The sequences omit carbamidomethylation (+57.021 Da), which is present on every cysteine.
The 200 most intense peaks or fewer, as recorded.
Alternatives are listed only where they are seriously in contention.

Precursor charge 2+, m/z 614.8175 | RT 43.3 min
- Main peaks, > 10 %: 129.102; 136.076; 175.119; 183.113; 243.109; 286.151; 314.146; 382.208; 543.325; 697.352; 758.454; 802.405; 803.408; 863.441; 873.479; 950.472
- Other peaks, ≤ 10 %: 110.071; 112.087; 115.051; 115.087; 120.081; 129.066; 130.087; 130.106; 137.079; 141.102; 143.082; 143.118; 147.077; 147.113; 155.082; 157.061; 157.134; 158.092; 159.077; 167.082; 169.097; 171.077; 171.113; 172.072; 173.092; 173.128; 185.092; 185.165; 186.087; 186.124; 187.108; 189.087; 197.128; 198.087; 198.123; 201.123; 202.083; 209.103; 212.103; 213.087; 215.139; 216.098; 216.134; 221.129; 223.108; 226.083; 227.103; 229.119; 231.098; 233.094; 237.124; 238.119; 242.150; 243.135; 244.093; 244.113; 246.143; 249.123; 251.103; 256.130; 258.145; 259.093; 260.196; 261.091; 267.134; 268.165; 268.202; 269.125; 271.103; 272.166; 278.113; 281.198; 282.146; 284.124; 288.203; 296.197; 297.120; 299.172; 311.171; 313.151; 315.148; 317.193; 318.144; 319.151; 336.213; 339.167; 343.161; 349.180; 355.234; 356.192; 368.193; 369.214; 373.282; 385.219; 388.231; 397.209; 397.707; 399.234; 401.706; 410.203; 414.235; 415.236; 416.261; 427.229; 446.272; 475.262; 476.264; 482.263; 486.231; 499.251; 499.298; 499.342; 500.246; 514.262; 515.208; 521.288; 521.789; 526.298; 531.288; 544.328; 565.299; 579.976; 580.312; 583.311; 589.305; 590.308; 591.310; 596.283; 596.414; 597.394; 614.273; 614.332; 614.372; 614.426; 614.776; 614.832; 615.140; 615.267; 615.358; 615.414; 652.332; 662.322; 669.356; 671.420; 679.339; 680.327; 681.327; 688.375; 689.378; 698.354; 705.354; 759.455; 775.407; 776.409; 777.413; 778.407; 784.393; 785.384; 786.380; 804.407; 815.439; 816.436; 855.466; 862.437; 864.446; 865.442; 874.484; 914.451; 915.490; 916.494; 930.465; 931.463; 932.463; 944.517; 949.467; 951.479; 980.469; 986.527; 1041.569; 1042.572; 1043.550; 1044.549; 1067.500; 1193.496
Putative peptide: AGNAIPSSDQIR (almost certain, 99%)
Elemental formula: C50H85N17O19
Bonds covered: 9 of 11
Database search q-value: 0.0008
Species: Bos taurus
Precursor neutral mass: 1227.620 Da
Assigned peaks: 112.09: imm(R-NH3) | 129.07: b_2 | 158.09: y_1-NH3 | 175.12: y_1 | 226.08: b_3-NH3 | 243.11: b_3 | 244.11: b_3 13C | 286.15: a_4 | 288.20: y_2 | 297.12: b_4-NH3 | 299.17: int. NAI | 314.15: b_4 | 315.15: b_4 13C | 356.19: int. GNAI | 369.21: int. AIPS | 399.23: y_3-NH3 | 401.71: y_7++ | 410.20: b_5-NH3 | 416.26: y_3 | 427.23: b_5 | 514.26: y_4-NH3 | 515.21: int. PSSDQ | 531.29: y_4 | 705.35: y_6 | 784.39: y_7-H2O | 785.38: y_7-NH3 | 786.38: y_7-NH3 13C | 802.41: y_7 | 803.41: y_7 13C | 804.41: y_7 13C2 | 915.49: y_8 | 916.49: y_8 13C | 986.53: y_9

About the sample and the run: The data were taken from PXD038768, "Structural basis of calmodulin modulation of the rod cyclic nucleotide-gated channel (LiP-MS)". The origin of the sample is Bos taurus. Conditions of this sample: material: rod outer segment membranes. Protease: trypsin. Setup: Orbitrap Exploris 480, HCD.